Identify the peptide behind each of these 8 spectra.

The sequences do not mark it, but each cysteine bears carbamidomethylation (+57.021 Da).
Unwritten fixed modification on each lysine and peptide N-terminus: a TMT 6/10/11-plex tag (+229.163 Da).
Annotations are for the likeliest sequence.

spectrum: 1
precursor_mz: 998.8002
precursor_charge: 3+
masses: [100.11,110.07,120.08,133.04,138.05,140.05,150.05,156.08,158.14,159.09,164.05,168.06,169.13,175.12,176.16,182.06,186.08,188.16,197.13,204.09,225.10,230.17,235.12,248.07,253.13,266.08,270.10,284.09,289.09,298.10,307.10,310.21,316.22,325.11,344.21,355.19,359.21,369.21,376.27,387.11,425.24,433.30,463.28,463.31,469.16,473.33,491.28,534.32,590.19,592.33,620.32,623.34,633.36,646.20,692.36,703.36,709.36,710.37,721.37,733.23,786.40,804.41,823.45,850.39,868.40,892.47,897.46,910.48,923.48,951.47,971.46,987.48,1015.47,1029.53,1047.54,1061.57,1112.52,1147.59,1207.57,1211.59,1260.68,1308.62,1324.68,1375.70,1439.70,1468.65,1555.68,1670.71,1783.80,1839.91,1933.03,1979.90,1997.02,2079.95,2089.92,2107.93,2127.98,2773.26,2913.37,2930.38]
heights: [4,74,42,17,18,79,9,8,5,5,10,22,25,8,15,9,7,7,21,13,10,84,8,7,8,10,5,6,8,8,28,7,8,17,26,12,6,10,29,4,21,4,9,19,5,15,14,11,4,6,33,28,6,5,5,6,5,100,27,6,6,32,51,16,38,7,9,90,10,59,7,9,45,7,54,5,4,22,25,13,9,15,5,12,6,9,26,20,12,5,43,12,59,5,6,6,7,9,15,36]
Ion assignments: 110.07 imm. H | 120.08 imm. F | 133.04 imm. C(cam) | 169.13 int(PV-CO) | 197.13 int(PV) | 225.10 int(HS) | 230.17 tag ion | 248.07 int(SC) | 270.10 int(CH-CO) | 298.10 int(CH) | 310.21 int(PVI) | 316.22 a1 | 344.21 b1 | 376.27 y1 | 425.24 int(PVID) | 463.28 a2 | 491.28 b2 | 592.33 a3 | 620.32 b3 | 623.34 y3 | 692.36 y4-H2O | 703.36 b4-H2O | 710.37 y4 | 721.37 b4 | 804.41 b5-CH4SO | 823.45 y5 | 850.39 b5-H2O | 868.40 b5 | 892.47 y6-H2O | 910.48 y6 | 951.47 b6-CH4SO | 987.48 a6 | 1015.47 b6 | 1029.53 y7-H2O | 1047.54 y7 | 1112.52 b7 | 1147.59 b8-CH4SO | 1207.57 y8 | 1211.59 b8 | 1260.68 b9-CH4SO | 1308.62 y9 | 1324.68 b9 | 1375.70 b10-CH4SO | 1439.70 b10 | 1468.65 y10 | 1555.68 y11 | 1670.71 y12 | 1783.80 y13 | 1979.90 y15 | 2107.93 b16-CH4SO
Best match: NFETM[Oxidation]FPVIDSCTCHSISCSK
Conf.: near certain, 99%
Modified residues: oxidation on M5
Backbone bonds with an ion: 19 of 20
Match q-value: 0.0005
Organism: Nematostella vectensis

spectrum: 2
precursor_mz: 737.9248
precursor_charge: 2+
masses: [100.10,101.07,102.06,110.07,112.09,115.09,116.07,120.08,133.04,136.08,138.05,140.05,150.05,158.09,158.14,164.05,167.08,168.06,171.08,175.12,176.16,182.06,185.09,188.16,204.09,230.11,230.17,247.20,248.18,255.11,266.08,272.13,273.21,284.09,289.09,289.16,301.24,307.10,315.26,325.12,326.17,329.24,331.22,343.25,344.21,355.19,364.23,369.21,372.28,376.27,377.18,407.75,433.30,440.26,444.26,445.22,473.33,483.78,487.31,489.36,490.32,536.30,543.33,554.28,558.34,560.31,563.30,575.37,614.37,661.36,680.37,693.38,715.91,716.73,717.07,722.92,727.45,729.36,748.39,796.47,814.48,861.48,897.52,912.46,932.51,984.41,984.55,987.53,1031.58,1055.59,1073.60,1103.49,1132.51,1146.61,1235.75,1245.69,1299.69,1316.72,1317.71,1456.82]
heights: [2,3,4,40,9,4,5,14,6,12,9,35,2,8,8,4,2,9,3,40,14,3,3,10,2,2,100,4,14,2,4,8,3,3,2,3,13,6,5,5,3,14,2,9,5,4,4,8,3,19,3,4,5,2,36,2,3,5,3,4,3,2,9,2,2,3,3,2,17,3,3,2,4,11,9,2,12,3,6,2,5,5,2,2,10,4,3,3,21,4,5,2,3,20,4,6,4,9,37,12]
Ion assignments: 112.09 imm. R-NH3 | 158.09 y1-NH3 | 175.12 y1 | 230.17 tag ion | 272.13 y2-NH3 | 289.16 y2 | 301.24 a1 | 329.24 b1 | 444.26 b2 | 543.33 b3 | 560.31 y5 | 614.37 b4 | 661.36 y6 | 727.45 b5 | 748.39 y7 | 796.47 b6-H2O | 814.48 b6 | 861.48 y8 | 897.52 b7-H2O | 932.51 y9 | 984.55 b8-H2O | 1031.58 y10 | 1055.59 b9-H2O | 1073.60 b9 | 1146.61 y11
Best match: VDVAISTSALNR
Conf.: near certain, 99%
Modified residues: only the fixed ones
Backbone bonds with an ion: 10 of 11
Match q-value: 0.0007
Organism: Nematostella vectensis

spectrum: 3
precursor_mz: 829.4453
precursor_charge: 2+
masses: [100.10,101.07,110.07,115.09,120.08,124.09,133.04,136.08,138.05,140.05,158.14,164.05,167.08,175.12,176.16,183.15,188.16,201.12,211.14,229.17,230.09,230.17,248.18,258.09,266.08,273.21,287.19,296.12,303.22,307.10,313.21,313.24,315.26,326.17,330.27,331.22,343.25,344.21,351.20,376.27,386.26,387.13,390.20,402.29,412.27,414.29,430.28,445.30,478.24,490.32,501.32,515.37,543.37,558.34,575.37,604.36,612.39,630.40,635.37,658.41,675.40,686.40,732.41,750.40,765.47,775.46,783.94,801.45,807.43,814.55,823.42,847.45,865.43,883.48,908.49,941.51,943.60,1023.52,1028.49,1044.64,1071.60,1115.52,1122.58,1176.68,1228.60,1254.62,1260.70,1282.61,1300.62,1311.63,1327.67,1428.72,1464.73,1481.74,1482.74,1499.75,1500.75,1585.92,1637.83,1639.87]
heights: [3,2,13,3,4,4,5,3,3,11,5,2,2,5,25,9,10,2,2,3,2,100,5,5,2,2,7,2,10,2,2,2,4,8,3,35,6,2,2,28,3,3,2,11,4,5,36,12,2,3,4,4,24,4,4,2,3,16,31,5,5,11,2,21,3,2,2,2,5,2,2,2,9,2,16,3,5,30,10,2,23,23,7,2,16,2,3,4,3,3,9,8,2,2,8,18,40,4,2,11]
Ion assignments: 133.04 imm. C(cam) | 136.08 imm. Y | 201.12 int(LS) | 230.17 tag ion | 303.22 a1 | 331.22 b1 | 376.27 y1 | 402.29 a2 | 412.27 b2-H2O | 430.28 b2 | 515.37 a3 | 543.37 b3 | 612.39 b4-H2O | 630.40 b4 | 635.37 y3 | 750.40 y4 | 775.46 b5-H2O | 865.43 y5 | 908.49 b6 | 1023.52 b7 | 1028.49 y6 | 1115.52 y7 | 1122.58 b8 | 1228.60 y8 | 1254.62 a9 | 1282.61 b9 | 1327.67 y9
Best match: TVLSYDDVCK
Conf.: near certain, 99%
Modified residues: only the fixed ones
Backbone bonds with an ion: 9 of 9
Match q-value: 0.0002
Organism: Nematostella vectensis

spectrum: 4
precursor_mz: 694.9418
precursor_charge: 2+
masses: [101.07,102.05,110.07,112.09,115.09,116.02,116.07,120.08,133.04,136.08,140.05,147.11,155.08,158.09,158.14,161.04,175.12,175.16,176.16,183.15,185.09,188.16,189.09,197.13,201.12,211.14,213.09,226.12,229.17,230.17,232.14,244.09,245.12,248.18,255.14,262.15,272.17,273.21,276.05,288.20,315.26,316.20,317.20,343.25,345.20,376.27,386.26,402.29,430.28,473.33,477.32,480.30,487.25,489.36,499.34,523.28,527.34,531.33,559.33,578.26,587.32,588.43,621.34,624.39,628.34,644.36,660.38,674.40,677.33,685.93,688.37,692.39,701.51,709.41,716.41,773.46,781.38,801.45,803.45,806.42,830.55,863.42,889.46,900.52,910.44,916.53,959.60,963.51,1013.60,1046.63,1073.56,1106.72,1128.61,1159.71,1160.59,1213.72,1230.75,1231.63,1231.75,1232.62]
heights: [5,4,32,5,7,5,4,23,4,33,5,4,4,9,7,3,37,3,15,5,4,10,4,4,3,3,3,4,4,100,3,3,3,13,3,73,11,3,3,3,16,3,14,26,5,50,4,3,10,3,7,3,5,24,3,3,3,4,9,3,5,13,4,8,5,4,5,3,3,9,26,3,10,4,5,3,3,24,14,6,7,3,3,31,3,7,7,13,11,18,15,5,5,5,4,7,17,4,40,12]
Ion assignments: 102.05 imm. E | 230.17 tag ion | 315.26 a1 | 343.25 b1 | 376.27 y1 | 402.29 a2 | 430.28 b2 | 480.30 y6^2+ | 489.36 y2 | 531.33 a3 | 559.33 b3 | 588.43 y3 | 660.38 a4 | 685.93 p-H2O^2+ | 688.37 b4 | 701.51 y4 | 773.46 a5 | 801.45 b5 | 830.55 y5 | 900.52 b6 | 959.60 y6 | 1013.60 b7 | 1046.63 y7
Best match: LSEELVIK
Conf.: near certain, 99%
Modified residues: only the fixed ones
Backbone bonds with an ion: 7 of 7
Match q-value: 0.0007
Organism: Nematostella vectensis

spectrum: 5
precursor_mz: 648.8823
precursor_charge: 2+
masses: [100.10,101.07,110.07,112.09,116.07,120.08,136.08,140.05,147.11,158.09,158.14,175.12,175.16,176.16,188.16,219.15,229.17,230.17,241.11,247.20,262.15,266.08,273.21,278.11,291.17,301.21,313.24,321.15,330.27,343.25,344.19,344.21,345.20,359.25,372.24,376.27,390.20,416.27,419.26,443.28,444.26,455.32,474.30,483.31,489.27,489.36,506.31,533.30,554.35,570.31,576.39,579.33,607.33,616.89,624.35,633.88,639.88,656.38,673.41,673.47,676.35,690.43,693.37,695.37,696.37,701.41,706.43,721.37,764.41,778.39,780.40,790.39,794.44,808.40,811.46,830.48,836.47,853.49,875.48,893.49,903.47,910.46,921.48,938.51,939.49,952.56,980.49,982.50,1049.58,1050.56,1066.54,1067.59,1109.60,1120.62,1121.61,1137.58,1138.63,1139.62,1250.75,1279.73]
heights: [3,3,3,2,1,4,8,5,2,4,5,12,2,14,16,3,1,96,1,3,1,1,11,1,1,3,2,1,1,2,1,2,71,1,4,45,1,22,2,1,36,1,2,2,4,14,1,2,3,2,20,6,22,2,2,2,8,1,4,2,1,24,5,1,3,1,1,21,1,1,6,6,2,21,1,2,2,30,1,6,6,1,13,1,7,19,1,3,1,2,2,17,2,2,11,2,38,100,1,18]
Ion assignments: 136.08 imm. Y | 230.17 tag ion | 278.11 int(YN) | 345.20 b1 | 359.25 y1-NH3 | 376.27 y1 | 416.27 a2 | 444.26 b2 | 489.36 y2 | 576.39 y3 | 579.33 a3 | 607.33 b3 | 639.88 p-H2O^2+ | 673.41 y4-NH3 | 690.43 y4 | 693.37 a4 | 721.37 b4 | 780.40 a5 | 790.39 b5-H2O | 808.40 b5 | 836.47 y5-NH3 | 853.49 y5 | 893.49 a6 | 903.47 b6-H2O | 921.48 b6 | 952.56 y6
Best match: DVYNSLK
Conf.: near certain, 99%
Modified residues: only the fixed ones
Backbone bonds with an ion: 6 of 6
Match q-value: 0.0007
Organism: Nematostella vectensis

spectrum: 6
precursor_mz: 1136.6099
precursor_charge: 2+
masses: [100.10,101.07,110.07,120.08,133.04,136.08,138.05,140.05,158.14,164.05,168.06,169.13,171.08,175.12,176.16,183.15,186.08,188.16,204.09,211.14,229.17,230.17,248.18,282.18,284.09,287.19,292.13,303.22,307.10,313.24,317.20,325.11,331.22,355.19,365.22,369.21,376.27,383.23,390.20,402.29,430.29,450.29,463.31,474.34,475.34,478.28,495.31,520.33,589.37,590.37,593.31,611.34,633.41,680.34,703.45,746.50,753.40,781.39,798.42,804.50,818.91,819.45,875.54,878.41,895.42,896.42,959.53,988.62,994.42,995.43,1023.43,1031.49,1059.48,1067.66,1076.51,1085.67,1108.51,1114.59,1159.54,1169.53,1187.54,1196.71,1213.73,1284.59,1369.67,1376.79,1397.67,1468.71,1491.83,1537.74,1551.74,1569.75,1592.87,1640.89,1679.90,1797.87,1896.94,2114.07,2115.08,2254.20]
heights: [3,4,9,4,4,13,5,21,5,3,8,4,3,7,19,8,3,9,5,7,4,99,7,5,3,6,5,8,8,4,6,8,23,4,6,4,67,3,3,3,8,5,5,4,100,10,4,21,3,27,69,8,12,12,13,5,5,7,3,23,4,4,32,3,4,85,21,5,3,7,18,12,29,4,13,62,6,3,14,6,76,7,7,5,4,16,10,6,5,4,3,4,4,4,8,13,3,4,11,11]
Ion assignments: 101.07 imm. Q | 120.08 imm. F | 136.08 imm. Y | 183.15 int(PI-CO) | 211.14 int(PI) | 230.17 tag ion | 282.18 int(PIA) | 292.13 int(YQ) | 303.22 a1 | 331.22 b1 | 376.27 y1 | 383.23 int(PIAT) | 450.29 a2 | 475.34 y2 | 478.28 b2 | 590.37 y3 | 593.31 b3 | 611.34 int(PIATID) | 680.34 b4 | 703.45 y4 | 753.40 a5 | 781.39 b5 | 804.50 y5 | 875.54 y6 | 878.41 b6-H2O | 896.42 b6 | 988.62 y7 | 1031.49 a7 | 1059.48 b7 | 1067.66 y8-H2O | 1085.67 y8 | 1159.54 a8 | 1169.53 b8-H2O | 1187.54 b8 | 1196.71 y9-NH3 | 1213.73 y9 | 1284.59 b9 | 1369.67 a10 | 1376.79 y10 | 1397.67 b10 | 1468.71 b11 | 1491.83 y11 | 1551.74 b12-H2O | 1569.75 b12 | 1592.87 y12 | 1679.90 y13 | 1797.87 b14 | 1896.94 b15
Best match: TFDSTDYQPIATIDVK
Conf.: near certain, 99%
Modified residues: only the fixed ones
Backbone bonds with an ion: 15 of 15
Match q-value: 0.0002
Organism: Nematostella vectensis

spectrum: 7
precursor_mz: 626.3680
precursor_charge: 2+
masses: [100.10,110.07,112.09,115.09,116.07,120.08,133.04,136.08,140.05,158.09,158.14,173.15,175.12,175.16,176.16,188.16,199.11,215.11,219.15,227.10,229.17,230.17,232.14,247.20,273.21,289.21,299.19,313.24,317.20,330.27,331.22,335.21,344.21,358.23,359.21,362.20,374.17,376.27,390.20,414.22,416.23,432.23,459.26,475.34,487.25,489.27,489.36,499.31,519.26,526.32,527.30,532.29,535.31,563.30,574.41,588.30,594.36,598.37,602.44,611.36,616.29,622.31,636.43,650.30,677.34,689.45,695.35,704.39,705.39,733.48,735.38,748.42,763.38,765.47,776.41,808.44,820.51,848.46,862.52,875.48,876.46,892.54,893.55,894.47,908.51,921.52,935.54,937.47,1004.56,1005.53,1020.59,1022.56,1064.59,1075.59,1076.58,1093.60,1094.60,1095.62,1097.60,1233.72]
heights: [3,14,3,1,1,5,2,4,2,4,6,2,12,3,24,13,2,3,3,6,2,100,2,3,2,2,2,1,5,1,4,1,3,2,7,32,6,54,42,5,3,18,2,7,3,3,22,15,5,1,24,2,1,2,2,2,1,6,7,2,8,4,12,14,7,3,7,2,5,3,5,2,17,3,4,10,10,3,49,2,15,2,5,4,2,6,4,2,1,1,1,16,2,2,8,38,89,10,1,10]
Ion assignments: 230.17 tag ion | 289.21 a1 | 317.20 b1 | 376.27 y1 | 414.22 b2-H2O | 432.23 b2 | 489.36 y2 | 519.26 b3 | 602.44 y3 | 622.31 a4 | 650.30 b4 | 733.48 y4 | 763.38 b5 | 820.51 y5 | 876.46 b6 | 935.54 y6
Best match: SDSMILK
Conf.: very likely, 90%
Modified residues: only the fixed ones
Backbone bonds with an ion: 6 of 6
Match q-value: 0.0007
Organism: Nematostella vectensis

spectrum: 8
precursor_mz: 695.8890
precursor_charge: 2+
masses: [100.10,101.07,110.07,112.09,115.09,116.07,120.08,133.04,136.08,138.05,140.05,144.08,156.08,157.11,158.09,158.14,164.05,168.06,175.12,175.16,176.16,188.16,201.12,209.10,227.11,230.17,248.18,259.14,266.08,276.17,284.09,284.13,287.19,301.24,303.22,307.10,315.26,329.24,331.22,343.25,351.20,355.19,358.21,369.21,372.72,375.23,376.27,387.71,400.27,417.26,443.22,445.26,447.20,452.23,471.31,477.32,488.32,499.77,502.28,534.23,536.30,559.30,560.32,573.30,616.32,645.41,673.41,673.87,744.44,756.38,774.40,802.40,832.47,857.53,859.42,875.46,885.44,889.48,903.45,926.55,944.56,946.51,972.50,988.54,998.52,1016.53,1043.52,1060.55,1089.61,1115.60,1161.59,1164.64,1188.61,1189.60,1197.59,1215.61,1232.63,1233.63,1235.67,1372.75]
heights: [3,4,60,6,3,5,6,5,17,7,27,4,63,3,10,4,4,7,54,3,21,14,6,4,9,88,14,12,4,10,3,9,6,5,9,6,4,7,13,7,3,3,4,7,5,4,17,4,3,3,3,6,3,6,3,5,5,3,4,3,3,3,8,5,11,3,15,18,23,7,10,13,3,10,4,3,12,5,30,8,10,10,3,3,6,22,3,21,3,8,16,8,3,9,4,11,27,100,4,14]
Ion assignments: 112.09 imm. R-NH3 | 157.11 y1-H2O | 158.09 y1-NH3 | 175.12 y1 | 230.17 tag ion | 259.14 y2-NH3 | 276.17 y2 | 303.22 a1 | 331.22 b1 | 358.21 y3-NH3 | 375.23 y3 | 417.26 a2 | 445.26 b2 | 488.32 y4 | 502.28 b3 | 559.30 b4 | 616.32 b5 | 802.40 b6 | 832.47 y7 | 875.46 a7 | 885.44 b7-H2O | 889.48 y8 | 903.45 b7 | 946.51 y9 | 988.54 a8 | 998.52 b8-H2O | 1016.53 b8 | 1043.52 y10-NH3 | 1060.55 y10 | 1115.60 b9
Best match: TNGGGWTLVTR
Conf.: near certain, 99%
Modified residues: only the fixed ones
Backbone bonds with an ion: 10 of 10
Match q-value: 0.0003

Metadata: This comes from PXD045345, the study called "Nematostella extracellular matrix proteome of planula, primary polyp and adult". Sample from Nematostella vectensis. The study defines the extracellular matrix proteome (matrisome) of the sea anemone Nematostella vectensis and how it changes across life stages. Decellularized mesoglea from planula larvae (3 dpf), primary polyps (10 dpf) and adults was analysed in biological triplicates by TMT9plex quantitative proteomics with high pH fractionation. Protein cleavage by trypsin. Spectra were acquired on Q Exactive.